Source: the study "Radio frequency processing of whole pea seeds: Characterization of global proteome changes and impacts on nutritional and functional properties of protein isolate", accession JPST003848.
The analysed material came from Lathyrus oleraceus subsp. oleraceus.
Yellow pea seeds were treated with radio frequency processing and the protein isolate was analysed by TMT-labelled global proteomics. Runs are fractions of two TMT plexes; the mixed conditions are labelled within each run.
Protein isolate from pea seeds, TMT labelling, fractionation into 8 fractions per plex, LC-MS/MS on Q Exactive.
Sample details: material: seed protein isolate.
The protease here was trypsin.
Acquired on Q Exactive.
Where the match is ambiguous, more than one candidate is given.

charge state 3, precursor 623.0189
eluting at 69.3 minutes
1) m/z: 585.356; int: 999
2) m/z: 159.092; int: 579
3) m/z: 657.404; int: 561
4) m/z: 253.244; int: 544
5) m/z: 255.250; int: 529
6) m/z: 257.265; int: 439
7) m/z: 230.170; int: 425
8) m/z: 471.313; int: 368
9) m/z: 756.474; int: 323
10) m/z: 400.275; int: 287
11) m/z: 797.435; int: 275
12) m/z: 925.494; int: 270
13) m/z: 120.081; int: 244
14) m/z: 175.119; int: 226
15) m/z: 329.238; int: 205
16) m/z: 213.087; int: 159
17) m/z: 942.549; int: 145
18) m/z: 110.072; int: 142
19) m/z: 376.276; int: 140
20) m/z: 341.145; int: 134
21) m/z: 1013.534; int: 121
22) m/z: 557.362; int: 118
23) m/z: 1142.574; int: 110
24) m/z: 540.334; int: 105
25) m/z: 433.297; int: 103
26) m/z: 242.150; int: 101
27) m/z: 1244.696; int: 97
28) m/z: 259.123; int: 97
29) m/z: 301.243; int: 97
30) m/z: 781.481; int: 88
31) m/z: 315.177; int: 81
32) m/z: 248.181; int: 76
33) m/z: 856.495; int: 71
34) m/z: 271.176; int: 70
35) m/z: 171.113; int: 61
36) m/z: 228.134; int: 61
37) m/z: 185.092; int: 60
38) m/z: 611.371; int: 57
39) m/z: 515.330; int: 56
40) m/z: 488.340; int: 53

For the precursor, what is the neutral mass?
It is 1866.035 Da, since (m/z − 1.00728) × 3 gives that value.

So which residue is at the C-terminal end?
Arginine (R)

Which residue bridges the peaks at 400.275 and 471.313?
The difference is 71.038, which corresponds to alanine (A), residue mass 71.037.

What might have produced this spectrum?
(tmt)-VAANPDQWVAAVQLR
Match probability: 99%

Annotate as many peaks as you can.
175.119 [y1], 515.330 [y4], 657.404 [y6], 756.474 [y7], 942.549 [y8], 329.238 [b1], 400.275 [b2], 471.313 [b3], 585.356 [b4], 797.435 [b6], 925.494 [b7], 271.176 [y2-NH3], 301.243 [a1], 557.362 [a4], 171.113 [internal VA], 185.092 [internal PD-CO], 213.087 [internal PD], 228.134 [internal VQ], 242.150 [internal QL], 341.145 [internal PDQ], 159.092 [immonium W], 230.170 [cleaved tag]

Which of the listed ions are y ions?
y1, y4, y6, y7 and y8.

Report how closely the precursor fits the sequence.
The expected m/z is 623.0178, making the error +1.8 ppm.

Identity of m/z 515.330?
Peak at m/z 515.330, assigned y4: the last 4 residues (VQLR), charge 1+.

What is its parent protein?
60S ribosomal export protein NMD3 (KIW84_053505, A0A9D5AGB4, Pisum sativum), residues 151 to 165.